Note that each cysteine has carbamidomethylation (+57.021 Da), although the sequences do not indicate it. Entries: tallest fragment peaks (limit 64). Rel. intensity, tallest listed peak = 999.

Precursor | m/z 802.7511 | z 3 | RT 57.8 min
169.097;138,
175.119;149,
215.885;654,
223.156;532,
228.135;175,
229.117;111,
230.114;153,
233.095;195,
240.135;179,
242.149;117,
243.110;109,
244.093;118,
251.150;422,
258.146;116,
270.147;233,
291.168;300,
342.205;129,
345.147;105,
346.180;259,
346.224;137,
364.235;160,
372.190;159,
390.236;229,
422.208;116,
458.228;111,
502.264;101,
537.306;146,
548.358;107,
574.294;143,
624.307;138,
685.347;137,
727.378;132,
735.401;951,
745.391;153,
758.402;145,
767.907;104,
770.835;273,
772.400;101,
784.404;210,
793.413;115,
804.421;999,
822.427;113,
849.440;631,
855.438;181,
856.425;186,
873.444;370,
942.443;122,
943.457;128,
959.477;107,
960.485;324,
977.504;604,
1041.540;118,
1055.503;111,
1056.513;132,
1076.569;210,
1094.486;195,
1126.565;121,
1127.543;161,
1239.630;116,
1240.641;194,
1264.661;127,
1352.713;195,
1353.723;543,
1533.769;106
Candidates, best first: {"EKNPLYQPATSTVQNPTFVGSK": "99%"}
PTMs: none
Share of listed intensity explained: 48%
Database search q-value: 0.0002
Measured neutral mass: 2405.231 Da
Annotation: 169.097 is internal PA; 228.135 is internal VQ; 240.135 is b2-H2O; 243.110 is internal QN; 258.146 is b2; 270.147 is internal PAT; 291.168 is y3; 346.180 is internal PTF; 372.190 is b3; 390.236 is y4; 458.228 is internal PATST; 502.264 is internal PLYQ; 537.306 is y5; 624.307 is y12-NH3^2; 727.378 is b6-H2O; 735.401 is y7; 745.391 is b6; 758.402 is y15-H2O^2; 822.427 is y16-H2O^2; 849.440 is y8; 855.438 is b7-H2O; 856.425 is b7-NH3; 873.444 is b7; 959.477 is y9-H2O; 960.485 is y9-NH3; 977.504 is y9; 1041.540 is b9; 1076.569 is y10; 1264.661 is y12; 1533.769 is y15

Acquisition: Protease: trypsin. The instrument in this experiment was Q Exactive HF-X; ions were fragmented by HCD.